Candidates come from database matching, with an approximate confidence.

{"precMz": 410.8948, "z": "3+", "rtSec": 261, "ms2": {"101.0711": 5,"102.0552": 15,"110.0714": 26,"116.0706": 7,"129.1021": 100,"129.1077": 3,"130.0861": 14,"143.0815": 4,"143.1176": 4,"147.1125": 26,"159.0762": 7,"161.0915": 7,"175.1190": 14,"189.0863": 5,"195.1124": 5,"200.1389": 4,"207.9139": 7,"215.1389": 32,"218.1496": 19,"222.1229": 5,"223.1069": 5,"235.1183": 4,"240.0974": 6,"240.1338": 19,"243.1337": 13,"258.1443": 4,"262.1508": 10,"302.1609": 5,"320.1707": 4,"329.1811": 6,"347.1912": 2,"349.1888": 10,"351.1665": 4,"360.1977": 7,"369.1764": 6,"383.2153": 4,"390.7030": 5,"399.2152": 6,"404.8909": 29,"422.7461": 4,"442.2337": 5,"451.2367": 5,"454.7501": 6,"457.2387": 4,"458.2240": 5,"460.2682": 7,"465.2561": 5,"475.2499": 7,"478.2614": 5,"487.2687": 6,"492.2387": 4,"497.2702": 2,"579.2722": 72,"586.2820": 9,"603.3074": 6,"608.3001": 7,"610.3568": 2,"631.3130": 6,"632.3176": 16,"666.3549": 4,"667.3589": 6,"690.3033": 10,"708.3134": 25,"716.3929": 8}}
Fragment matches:
ion	m/z
y1	147.11
y2	218.15
y3	347.19
y4	475.25
y5	603.31
y5^2+	302.16
y6	716.39
y7^2+	422.75
y8^2+	487.27
b2	258.14
y1-H2O	129.10
y1-NH3	130.09
y2-H2O	200.14
y3-H2O	329.18
y4-H2O	457.24
y4-NH3	458.22
y5-NH3	586.28
y8-H2O^2+	478.26
b2-H2O	240.13
b3-H2O	369.18
b4-H2O	497.27
b5-H2O	610.36
a1	102.06
prec-H2O^3+	404.89
imm Q	101.07
First choice: EKEKLQQEAK (0.99)
Formula: C52H91N15O19; Calculated mass: 1229.6616 Da; Error: +0.8 ppm; Bonds covered: 8 of 9; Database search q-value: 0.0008; Protein: Plectin (PLEC, Q15149); Neutral mass: 1229.663 Da

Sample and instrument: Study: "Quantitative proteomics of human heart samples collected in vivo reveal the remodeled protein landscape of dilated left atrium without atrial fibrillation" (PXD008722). This sample is of Homo sapiens origin. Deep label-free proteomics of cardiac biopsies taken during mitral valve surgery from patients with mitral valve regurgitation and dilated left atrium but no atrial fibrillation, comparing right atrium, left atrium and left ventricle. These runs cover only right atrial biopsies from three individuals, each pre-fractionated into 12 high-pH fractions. Conditions of this sample: material: right atrium biopsy; clinical group: mitral valve regurgitation; fraction: 2. The protease here was trypsin. Which instrument and fragmentation? Q Exactive and HCD.